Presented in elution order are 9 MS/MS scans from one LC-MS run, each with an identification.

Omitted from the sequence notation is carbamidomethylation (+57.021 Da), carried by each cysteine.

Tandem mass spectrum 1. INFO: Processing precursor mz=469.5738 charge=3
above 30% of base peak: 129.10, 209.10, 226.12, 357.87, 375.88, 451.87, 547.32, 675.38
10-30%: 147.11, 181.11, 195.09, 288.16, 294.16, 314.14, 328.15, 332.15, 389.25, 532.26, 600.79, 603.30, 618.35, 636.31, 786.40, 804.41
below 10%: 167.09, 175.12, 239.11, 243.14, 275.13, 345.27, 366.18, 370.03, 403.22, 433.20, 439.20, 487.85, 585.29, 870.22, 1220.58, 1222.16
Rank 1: VGHHTAEGAGTNKK
Assignment confidence: very high, 99%
Fragment assignments:
129.10,a2
147.11,y1
294.16,b3
332.15,int(GHH)
389.25,y3
439.20,int(HTAE)
547.32,y5
585.29,b6-H2O
603.30,b6
618.35,y6
675.38,y7
786.40,y8-H2O

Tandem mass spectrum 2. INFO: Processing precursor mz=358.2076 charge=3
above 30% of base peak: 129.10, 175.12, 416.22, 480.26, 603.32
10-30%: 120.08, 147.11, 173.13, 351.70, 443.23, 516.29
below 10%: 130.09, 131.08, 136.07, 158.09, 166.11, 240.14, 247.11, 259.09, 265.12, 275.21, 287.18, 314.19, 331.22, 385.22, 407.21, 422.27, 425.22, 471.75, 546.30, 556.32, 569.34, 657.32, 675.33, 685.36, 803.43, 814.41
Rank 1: LKEEIERR
Assignment confidence: high, 90%
Fragment assignments:
158.09,y1-NH3
166.11,y2²⁺
175.12,y1
287.18,y4²⁺
314.19,y2-NH3
331.22,y2
351.70,y5²⁺
407.21,y6-H2O²⁺
416.22,y6²⁺
443.23,y3-NH3
471.75,y7-NH3²⁺
480.26,y7²⁺
556.32,y4-NH3
685.36,y5-NH3

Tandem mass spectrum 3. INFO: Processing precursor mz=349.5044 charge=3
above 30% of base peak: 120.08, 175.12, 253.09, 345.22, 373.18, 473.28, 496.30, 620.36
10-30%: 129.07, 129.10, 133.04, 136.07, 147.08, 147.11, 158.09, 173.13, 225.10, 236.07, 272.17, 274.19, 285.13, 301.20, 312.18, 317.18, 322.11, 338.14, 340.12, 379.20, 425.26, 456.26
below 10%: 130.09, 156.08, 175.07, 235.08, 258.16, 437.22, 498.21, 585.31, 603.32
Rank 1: SSDHFQAVR
Assignment confidence: very high, 99%
Fragment assignments:
120.08,F immonium
147.08,a2
158.09,y1-NH3
175.07,b2
175.12,y1
225.10,int(DH-CO)
253.09,int(DH)
274.19,y2
285.13,int(HF)
345.22,y3
379.20,y6²⁺
456.26,y4-NH3
473.28,y4
603.32,y5-NH3
620.36,y5

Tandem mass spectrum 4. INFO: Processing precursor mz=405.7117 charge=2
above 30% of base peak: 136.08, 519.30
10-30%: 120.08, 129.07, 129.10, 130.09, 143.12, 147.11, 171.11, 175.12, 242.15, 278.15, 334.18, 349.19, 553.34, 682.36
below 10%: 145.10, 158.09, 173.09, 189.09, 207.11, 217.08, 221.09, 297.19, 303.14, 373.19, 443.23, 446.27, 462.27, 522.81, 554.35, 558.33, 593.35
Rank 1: GAYGLAMK
Assignment confidence: very high, 99%
Fragment assignments:
129.07,b2
129.10,y1-H2O
130.09,y1-NH3
136.08,Y immonium
143.12,int(GL-CO)
147.11,y1
171.11,int(GL)
221.09,int(YG)
242.15,int(GLA)
278.15,y2
334.18,int(YGL)
349.19,y3
373.19,int(GLAM)
462.27,y4
519.30,y5
682.36,y6

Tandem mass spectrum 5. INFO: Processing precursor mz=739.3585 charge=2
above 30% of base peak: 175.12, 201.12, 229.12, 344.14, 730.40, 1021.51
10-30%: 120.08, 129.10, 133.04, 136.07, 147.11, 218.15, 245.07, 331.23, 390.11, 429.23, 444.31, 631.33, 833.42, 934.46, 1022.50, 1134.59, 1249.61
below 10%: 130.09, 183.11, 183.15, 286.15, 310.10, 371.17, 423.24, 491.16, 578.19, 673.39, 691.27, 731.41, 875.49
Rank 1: VEDLSTCNDLIAK
Assignment confidence: very high, 99%
Fragment assignments:
129.10,y1-H2O
130.09,y1-NH3
133.04,C(cam) immonium
147.11,y1
201.12,a2
218.15,y2
229.12,b2
245.07,int(ED)
331.23,y3
344.14,b3
390.11,int(CND)
444.31,y4
673.39,y6
833.42,y7
934.46,y8
1021.51,y9
1134.59,y10
1249.61,y11

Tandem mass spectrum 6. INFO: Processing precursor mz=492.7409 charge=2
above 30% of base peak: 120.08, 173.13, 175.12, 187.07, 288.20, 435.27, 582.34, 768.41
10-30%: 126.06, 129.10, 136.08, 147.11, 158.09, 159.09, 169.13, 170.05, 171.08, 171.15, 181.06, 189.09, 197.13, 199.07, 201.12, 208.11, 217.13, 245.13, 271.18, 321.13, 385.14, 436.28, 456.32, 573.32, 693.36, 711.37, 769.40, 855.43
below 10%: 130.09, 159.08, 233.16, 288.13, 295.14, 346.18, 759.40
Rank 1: ESGEFFLR
Assignment confidence: very high, 99%
Fragment assignments:
120.08,F immonium
158.09,y1-NH3
159.08,int(GE-CO)
175.12,y1
187.07,int(GE)
189.09,a2
199.07,b2-H2O
271.18,y2-NH3
288.20,y2
295.14,int(FF)
385.14,b4-H2O
435.27,y3
582.34,y4
693.36,y5-H2O
711.37,y5
768.41,y6
855.43,y7

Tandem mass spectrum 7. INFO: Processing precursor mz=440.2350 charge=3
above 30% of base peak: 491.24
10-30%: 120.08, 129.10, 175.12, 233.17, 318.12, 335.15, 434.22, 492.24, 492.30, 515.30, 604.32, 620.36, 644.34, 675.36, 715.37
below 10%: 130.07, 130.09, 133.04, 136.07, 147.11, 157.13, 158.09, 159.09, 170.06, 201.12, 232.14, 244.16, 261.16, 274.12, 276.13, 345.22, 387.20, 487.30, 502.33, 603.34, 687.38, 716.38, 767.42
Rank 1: KSWIEALGVCR
Assignment confidence: very high, 99%
Fragment assignments:
133.04,C(cam) immonium
158.09,y1-NH3
159.09,W immonium
175.12,y1
318.12,y2-NH3
335.15,y2
387.20,int(SWI)
434.22,y3
487.30,a4
491.24,y4
515.30,b4
604.32,y5
644.34,b5
675.36,y6
687.38,a6
715.37,b6

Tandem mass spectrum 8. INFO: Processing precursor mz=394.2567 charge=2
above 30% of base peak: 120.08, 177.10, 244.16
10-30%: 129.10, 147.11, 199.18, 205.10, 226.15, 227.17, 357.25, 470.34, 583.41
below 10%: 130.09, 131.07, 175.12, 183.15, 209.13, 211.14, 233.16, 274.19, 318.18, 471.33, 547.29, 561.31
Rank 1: GFILLPK
Assignment confidence: very high, 99%
Fragment assignments:
120.08,F immonium
129.10,y1-H2O
130.09,y1-NH3
147.11,y1
177.10,a2
183.15,int(LP-CO)
199.18,int(IL-CO)
205.10,b2
211.14,int(LP)
226.15,y2-H2O
227.17,int(IL)
244.16,y2
318.18,b3
357.25,y3
470.34,y4
583.41,y5

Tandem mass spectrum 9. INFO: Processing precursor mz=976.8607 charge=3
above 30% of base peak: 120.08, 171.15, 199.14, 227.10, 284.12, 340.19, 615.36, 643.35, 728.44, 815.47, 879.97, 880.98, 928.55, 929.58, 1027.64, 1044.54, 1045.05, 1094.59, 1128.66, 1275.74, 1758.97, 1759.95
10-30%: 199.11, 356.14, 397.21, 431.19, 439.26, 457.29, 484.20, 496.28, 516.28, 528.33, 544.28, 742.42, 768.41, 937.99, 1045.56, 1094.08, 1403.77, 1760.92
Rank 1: VVFGPELVTLDPEEQFTVLSLSAGRPK
Assignment confidence: very high, 99%
Fragment assignments:
120.08,F immonium
171.15,a2
199.11,int(PE-CO)
199.14,b2
227.10,int(PE)
284.12,int(GPE)
340.19,int(PEL)
356.14,int(PEE)
397.21,int(GPEL)
431.19,int(FGPE)
439.26,int(PELV)
457.29,y4
484.20,int(PEEQ)
528.33,y5
615.36,y6
728.44,y7
742.42,b7
815.47,y8
879.97,y16²⁺
928.55,y9
1027.64,y10
1044.54,y19²⁺
1045.05,y19²⁺ isotope
1094.08,y20²⁺
1128.66,y11
1275.74,y12
1403.77,y13
1758.97,y16

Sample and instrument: The sample under study is from Rattus norvegicus. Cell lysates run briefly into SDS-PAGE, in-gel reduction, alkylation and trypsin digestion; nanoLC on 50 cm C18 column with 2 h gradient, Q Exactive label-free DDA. Peptides were generated by digestion with trypsin. For these measurements the instrument was Q Exactive.